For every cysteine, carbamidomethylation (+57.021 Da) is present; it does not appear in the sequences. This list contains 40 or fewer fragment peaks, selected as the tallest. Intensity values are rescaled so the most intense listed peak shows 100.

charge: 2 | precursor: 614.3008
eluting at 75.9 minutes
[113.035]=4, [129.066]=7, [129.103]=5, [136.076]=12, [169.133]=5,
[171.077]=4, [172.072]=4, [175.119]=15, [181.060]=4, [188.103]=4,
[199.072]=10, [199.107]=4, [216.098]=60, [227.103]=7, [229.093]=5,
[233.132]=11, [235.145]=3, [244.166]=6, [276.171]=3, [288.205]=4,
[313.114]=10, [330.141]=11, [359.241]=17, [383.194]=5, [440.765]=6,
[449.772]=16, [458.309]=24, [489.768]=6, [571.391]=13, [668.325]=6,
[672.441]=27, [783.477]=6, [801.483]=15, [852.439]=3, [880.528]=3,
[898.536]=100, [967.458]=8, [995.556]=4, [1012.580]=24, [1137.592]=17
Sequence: M[Oxidation]IDALGTEFSK
Est. probability: 65%
Peak identities: {"a2": 233.132, "y9": 967.458, "y6": 668.325, "b4-CH4SO": 383.194, "y1-H2O": 129.103, "y8": 852.439}

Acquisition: Enzyme used for proteolysis: trypsin. Fragmentation method: HCD.